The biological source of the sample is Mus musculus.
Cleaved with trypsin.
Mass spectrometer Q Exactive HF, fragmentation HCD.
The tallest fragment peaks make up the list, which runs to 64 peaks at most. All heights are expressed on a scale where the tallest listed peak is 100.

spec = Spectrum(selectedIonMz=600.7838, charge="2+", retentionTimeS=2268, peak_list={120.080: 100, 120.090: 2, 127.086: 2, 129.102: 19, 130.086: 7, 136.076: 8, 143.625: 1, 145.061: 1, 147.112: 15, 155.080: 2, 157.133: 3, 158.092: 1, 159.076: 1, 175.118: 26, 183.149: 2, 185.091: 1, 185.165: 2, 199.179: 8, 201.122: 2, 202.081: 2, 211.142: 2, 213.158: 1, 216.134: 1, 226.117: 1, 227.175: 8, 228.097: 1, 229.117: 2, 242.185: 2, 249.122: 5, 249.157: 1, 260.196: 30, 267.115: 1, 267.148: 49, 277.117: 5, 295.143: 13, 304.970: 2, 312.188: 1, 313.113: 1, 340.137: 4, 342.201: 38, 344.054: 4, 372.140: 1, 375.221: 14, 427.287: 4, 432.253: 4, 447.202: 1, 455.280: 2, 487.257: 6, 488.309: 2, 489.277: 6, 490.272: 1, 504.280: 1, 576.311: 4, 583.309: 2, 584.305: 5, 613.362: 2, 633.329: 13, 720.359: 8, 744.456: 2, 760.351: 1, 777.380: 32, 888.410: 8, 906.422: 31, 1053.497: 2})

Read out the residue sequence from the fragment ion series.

Taking the precursor at m/z 600.7838 with its charge of 2+, we get a neutral mass of 1199.553 Da.

Stepping through the y ions from the C-terminus, beginning from water plus a proton (19.018):
y1 175.118: +156.100 = R
y 432.253: +257.135 = a gap that could be A + W, or E + K, or R + T
y 489.277: +57.024 = G
y 576.311: +87.034 = S
y 633.329: +57.018 = G
y 720.359: +87.030 = S
y 777.380: +57.021 = G
y 906.422: +129.042 = E
y 1053.497: +147.075 = F
Last y ion to MH+: 147.06 = F

Result: FFEGSGSG(257.135 Da)R, incomplete where a mass is shown.

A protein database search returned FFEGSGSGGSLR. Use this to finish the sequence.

257.135 Da is GSL, whose residues add up to 257.138.
Peptide mass: 1199.557 Da (calculated).

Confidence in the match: 0.99
Peaks accounted for: 120.080 is imm. F, 267.148 is a2, 777.380 is y9, 906.422 is y10, 175.118 is y1, 295.143 is b2, 633.329 is y7, 720.359 is y8, 888.410 is y10-18, 489.277 is y5, 277.117 is FE internal, 249.122 is FE-28 internal, 432.253 is y4, 576.311 is y6, 201.122 is SL internal, 1053.497 is y11, 202.081 is GSG internal, 158.092 is y1-17, 145.061 is GS internal, 760.351 is y9-17